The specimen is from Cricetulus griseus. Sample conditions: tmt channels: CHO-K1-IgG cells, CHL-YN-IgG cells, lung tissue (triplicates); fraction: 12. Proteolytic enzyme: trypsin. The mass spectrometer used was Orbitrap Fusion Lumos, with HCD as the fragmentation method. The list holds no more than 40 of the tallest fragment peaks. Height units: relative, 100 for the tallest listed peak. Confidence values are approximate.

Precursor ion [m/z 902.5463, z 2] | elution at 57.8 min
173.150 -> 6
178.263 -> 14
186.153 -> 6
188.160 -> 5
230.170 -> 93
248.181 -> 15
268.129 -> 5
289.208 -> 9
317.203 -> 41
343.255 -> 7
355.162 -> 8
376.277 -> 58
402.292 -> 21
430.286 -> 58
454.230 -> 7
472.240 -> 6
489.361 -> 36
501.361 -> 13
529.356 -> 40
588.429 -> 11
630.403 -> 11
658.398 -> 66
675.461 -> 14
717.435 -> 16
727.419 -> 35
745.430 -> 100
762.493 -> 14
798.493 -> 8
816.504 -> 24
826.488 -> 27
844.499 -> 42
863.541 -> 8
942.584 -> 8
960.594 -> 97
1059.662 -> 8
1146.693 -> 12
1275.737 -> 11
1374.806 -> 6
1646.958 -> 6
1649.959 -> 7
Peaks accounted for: b(5) (745.430), y(7) (960.594), intact tag (230.170), b(4) (658.398), y(1) (376.277), b(2) (430.286), b(6) (844.499), b(1) (317.203), b(3) (529.356), y(2) (489.361), b(5)-H2O (727.419), b(6)-H2O (826.488), a(6) (816.504), a(2) (402.292), a(5) (717.435), y(4) (675.461), y(5) (762.493), a(3) (501.361), y(9) (1146.693), y(10) (1275.737), a(4) (630.403), y(3) (588.429), a(1) (289.208), y(8) (1059.662), y(6) (863.541), y(7)-H2O (942.584), int. PTSSV (472.240), y(11) (1374.806)
Possible identities: {"[TMT6plex]-SLVESVPTSSVIK[TMT6plex]": "99%"}
Mods: a TMT 6/10/11-plex tag on the N-terminus and a TMT 6/10/11-plex tag on K13 | Precursor error: +1.2 ppm | Explained intensity: 90% | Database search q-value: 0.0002 | Order taken from the database: none